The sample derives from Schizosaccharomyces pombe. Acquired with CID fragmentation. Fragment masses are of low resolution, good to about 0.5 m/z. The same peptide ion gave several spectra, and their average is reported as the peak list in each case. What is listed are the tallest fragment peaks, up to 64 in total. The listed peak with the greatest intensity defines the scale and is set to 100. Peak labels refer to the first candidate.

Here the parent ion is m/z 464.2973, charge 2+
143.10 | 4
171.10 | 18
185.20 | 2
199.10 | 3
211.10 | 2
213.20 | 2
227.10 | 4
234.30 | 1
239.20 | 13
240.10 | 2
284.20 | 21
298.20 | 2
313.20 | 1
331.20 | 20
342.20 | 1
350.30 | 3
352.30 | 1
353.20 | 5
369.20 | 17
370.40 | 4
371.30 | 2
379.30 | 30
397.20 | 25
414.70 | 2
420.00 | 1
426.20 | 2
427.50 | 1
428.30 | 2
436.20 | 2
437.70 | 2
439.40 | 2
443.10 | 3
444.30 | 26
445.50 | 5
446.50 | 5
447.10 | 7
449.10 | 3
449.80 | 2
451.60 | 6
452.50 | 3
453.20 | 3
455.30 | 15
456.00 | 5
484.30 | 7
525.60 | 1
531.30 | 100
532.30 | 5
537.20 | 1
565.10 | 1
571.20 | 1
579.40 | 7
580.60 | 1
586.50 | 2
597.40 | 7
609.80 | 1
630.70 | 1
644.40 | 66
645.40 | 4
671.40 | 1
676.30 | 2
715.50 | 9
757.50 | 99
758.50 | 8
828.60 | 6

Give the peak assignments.
531.30: y5; 757.50: y7; 644.40: y6; 379.30: b4-H2O or y7^2; 444.30: y4; 397.20: b4; 284.20: b3; 331.20: y3; 171.10: b2; 369.20: a4; 455.30: prec-H2O^2; 758.50: y7+i; 597.40: b6; 579.40: b6-H2O; 484.30: b5; 828.60: y8; 532.30: y5+i; 143.10: a2; 645.40: y6+i; 580.60: b6-H2O+i

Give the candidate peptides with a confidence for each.
VALISIPSK
Confidence: very strong, 99%

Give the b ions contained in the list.
b2, b3, b4, b5 and b6.

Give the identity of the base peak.
The peak at m/z 531.30 comes from y5, that is, the last 5 residues (SIPSK), charge 1+.

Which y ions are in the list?
y3, y4, y5, y6, y7 and y8.